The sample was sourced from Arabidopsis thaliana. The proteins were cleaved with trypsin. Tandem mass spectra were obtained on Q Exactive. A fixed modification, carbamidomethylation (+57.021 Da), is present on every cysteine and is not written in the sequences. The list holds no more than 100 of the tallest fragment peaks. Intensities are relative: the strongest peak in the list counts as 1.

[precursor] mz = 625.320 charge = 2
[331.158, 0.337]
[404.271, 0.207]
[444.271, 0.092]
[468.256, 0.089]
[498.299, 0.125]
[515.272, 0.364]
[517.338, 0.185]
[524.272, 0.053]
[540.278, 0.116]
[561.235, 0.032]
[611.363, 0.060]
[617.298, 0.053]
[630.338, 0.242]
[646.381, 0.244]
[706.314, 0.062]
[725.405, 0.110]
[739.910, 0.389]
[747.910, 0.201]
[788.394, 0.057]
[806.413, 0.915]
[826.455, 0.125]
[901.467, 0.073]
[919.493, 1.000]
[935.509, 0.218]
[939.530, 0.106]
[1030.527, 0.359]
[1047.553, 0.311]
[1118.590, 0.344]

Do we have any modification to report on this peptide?
None.

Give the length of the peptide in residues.
The peptide has 11 residues.

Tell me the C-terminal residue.
Lysine, i.e. K.

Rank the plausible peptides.
  MAQLCELTGVK (secure)

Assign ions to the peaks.
515.272 = y9-18(2+) | 517.338 = y5 | 524.272 = y9(2+) | 646.381 = y6 | 788.394 = y7-18 | 806.413 = y7 | 901.467 = y8-18 | 919.493 = y8 | 1030.527 = y9-17 | 1047.553 = y9 | 1118.590 = y10

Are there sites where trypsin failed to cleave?
No.

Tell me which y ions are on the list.
y5, y6, y7, y8, y9 and y10.

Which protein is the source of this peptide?
(thale cress) hypothetical protein (AT9943_LOCUS7852, A0A7G2EEC1), residues 233 to 243 (shared; other genes: 3).